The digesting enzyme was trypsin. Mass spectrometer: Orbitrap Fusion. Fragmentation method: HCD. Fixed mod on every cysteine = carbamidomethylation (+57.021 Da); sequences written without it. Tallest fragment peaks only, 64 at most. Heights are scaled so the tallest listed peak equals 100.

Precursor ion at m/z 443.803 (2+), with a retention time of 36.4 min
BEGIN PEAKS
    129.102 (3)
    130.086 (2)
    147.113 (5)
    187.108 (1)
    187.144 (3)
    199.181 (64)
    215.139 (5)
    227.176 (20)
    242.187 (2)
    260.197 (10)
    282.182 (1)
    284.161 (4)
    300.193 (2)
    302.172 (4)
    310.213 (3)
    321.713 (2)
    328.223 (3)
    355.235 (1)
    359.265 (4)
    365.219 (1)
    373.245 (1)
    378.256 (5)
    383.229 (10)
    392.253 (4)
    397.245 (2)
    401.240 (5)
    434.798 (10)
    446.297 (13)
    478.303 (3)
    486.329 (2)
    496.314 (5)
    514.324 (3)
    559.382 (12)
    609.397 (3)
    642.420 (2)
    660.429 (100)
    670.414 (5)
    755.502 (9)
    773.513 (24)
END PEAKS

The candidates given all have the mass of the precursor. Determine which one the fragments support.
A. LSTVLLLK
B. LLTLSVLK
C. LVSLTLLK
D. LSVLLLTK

The answer is B. b and y ions that find a matching peak: 6 for A, 9 for B, 5 for C and 3 for D.

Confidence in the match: high, 99%
Interpreted peaks: 129.102 -> y1-18 | 130.086 -> y1-17 | 147.113 -> y1 | 187.108 -> int(SV) | 199.181 -> a2 | 215.139 -> y4-17(2+) | 227.176 -> b2 | 242.187 -> y2-18 | 260.197 -> y2 | 282.182 -> int(LSV-18) | 284.161 -> int(TLS-18) | 300.193 -> int(LSV) | 302.172 -> int(TLS) | 310.213 -> b3-18 | 321.713 -> y6-18(2+) | 328.223 -> b3 | 359.265 -> y3 | 378.256 -> y7-18(2+) | 401.240 -> int(TLSV) | 434.798 -> p-18(2+) | 446.297 -> y4 | 559.382 -> y5 | 609.397 -> b6-18 | 642.420 -> y6-18 | 660.429 -> y6 | 755.502 -> y7-18 | 773.513 -> y7